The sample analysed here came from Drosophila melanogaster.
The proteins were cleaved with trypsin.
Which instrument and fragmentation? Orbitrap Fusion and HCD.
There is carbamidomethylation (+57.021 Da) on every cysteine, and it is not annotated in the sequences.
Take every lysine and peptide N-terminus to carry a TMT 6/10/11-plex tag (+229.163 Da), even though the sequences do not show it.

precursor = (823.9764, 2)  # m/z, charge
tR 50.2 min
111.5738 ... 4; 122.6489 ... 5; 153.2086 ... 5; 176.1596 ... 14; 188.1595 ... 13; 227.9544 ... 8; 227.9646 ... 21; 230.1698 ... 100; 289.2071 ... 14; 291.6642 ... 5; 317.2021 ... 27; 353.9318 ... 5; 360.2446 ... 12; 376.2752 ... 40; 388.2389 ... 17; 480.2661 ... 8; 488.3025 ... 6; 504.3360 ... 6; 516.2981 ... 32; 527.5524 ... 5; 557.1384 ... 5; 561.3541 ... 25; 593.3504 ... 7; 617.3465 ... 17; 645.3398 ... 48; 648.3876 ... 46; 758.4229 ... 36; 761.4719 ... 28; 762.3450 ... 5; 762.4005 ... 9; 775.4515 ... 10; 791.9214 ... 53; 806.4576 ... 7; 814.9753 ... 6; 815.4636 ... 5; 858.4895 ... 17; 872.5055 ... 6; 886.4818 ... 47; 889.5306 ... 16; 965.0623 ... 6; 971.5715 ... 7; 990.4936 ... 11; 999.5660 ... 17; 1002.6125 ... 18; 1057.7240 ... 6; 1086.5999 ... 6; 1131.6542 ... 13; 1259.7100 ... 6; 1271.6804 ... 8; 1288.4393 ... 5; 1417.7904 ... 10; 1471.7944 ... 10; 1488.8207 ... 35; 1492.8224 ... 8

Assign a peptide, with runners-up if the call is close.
{"SAQELQISGQK": "99%"}

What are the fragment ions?
cleaved tag at 230.1698 | b4 at 645.3398 | b6 at 886.4818 | y4 at 648.3876 | y1 at 376.2752 | b5 at 758.4229 | b3 at 516.2981 | y5 at 761.4719 | b1 at 317.2021 | y3 at 561.3541 | y7 at 1002.6125 | a6 at 858.4895 | b7 at 999.5660 | a4 at 617.3465 | b2 at 388.2389 | y6 at 889.5306 | a1 at 289.2071 | y8 at 1131.6542 | a2 at 360.2446 | b10 at 1271.6804 | a7 at 971.5715 | y6-17 at 872.5055 | a3 at 488.3025 | precursor-18^2 at 814.9753 | y9 at 1259.7100 | b8 at 1086.5999 | y2 at 504.3360 | precursor-17^2 at 815.4636